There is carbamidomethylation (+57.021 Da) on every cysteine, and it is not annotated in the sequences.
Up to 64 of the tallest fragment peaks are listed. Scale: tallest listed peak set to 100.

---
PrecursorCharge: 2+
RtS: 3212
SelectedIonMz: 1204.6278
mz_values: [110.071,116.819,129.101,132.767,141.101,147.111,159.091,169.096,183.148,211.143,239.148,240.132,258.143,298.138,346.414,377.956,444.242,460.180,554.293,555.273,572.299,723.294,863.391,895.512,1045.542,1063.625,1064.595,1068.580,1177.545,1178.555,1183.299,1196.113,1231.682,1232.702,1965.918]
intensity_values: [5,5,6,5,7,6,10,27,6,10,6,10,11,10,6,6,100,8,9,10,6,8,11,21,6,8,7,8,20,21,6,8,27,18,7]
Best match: TGDWQKFKGEPAPAPLLQPAEK (confidence 90%)
PTMs: none; Error: -5.2 ppm; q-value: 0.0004
Peak assignments:
y4	444.24
int. PA	169.10
y12	1231.68
y8	895.51
b10 M+1	1178.56
b10	1177.55
b7	863.39
y2-H2O	258.14
int. EPA	298.14
imm. W	159.09
int. APA	240.13
y5-NH3	555.27
int. PL	211.14
y5-H2O	554.29
b4	460.18
parent-NH3++	1196.11
y10	1063.63
int. PA-CO	141.10
y1-H2O	129.10
int. PL-CO	183.15
y1	147.11
y5	572.30

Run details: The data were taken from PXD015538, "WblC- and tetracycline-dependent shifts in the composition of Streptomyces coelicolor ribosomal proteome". Source species: Streptomyces coelicolor A3(2). The study tests whether the antibiotic-responsive transcription factor WblC (WhiB7) changes the protein composition of ribosomes during tetracycline stress in Streptomyces coelicolor. 70S ribosome fractions from untreated wild type, tetracycline-treated wild type and tetracycline-treated ΔwblC cells were compared by label-free quantitative proteomics. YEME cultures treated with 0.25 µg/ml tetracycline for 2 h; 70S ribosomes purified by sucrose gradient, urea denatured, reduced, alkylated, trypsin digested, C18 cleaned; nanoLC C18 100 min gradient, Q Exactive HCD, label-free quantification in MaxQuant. Sample conditions: strain: A3(2); material: 70S ribosome fraction; genotype: wblC deletion mutant; treatment: tetracycline; dose: 0.25 µg/ml; time: 2 h. Protein cleavage by trypsin. Instrument and fragmentation method: Q Exactive, HCD.